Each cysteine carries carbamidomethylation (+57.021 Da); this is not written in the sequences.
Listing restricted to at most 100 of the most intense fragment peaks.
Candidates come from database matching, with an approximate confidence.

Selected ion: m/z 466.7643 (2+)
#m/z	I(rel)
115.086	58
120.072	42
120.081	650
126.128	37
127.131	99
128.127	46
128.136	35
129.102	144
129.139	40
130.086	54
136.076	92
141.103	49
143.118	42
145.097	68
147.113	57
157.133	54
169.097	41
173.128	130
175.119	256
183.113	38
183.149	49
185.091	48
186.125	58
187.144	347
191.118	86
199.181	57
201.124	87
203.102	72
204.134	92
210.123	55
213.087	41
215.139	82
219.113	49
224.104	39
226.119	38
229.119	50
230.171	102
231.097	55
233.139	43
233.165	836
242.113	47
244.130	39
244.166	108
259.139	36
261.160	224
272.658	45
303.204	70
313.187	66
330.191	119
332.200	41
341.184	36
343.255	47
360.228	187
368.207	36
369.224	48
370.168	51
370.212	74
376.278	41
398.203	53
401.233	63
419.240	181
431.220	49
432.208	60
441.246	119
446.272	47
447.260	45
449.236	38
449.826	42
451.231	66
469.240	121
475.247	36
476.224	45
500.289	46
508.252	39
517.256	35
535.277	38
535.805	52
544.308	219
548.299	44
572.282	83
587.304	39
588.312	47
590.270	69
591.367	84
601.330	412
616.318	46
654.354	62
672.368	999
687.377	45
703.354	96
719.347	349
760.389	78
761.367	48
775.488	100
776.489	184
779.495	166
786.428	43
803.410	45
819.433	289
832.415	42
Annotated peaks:
147.113,y1
204.134,y2
303.204,y3
360.228,y4
447.260,y5
544.308,y6
272.658,y6++
601.330,y7
672.368,y8
819.433,y9
261.160,b2
332.200,b3
786.428,b9
129.102,y1-H2O
130.086,y1-NH3
186.125,y2-H2O
654.354,y8-H2O
233.165,a2
185.091,int(PS)
191.118,int(FA-CO)
219.113,int(FA)
224.104,int(GPS-H2O)
226.119,int(AGP)
242.113,int(GPS)
244.130,int(SGV)
341.184,int(PSGV)
398.203,int(PSGVG)
120.081,imm F
Assignment: IFAGPSGVGK, 0.99
Modified residues: none | Error: +1.4 ppm | Explained intensity: 48% | Bond coverage: 9 of 9 | Protein match: ATP-dependent Clp protease ATP-binding subunit ClpC1 (clpC1, P9WPC9) | Organism: Mycobacterium tuberculosis | Neutral mass: 931.514 Da

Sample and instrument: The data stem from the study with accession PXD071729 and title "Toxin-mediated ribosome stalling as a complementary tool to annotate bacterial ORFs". Species sampled: Mycobacterium tuberculosis H37Rv. The peptides result from digestion with trypsin. Instrument = Orbitrap Eclipse.